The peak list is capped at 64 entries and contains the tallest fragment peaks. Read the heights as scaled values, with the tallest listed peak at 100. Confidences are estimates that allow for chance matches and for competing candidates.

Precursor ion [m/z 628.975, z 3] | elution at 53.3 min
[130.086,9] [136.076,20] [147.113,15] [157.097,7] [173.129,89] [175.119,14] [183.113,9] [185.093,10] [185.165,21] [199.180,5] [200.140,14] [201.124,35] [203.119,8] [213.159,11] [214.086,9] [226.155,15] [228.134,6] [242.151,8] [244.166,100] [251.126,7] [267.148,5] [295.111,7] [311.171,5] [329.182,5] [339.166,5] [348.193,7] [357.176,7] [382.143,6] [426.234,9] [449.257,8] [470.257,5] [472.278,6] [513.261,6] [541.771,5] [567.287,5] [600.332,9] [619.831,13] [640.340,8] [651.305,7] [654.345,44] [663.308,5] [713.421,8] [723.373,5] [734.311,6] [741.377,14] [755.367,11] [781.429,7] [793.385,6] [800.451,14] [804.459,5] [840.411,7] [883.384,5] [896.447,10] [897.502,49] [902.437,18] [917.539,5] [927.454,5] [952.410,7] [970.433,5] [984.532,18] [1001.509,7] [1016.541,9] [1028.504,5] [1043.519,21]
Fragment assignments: 147.113 = y1; 244.166 = y2; 472.278 = y4; 600.332 = y5; 713.421 = y6; 800.451 = y7; 897.502 = y8; 449.257 = y8²⁺; 984.532 = y9; 201.124 = b2; 348.193 = b3; 130.086 = y1-NH3; 226.155 = y2-H2O; 183.113 = b2-H2O; 173.129 = a2; 157.097 = internal SP-CO; 185.093 = internal SP; 242.151 = internal LQ; 311.171 = internal SLQ-H2O; 329.182 = internal SLQ; 357.176 = internal QLD; 426.234 = internal PSLQ; 654.345 = internal PSLQLD
Sequence: TVFMSSTM[+15.9949]SPSLQLDPK (confidence 60%); or TVFM[+15.9949]SSTMSPSLQLDPK (confidence 40%)
The fragments leave the site open.
Neutral mass: 1883.903 Da

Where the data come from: The biological material was derived from Maribacter sp. MAR_2009_72. Sample details: strain: MAR_2009_72 (DSM 29384); material: cells; medium: HaHa_100V with 0.3 g/L casamino acids; treatment: galactose; dose: 2 g/L; time: harvest at OD600 0.25. The protease used was trypsin. The peptide ions were fragmented by HCD; the mass spectrometer was Q Exactive HF.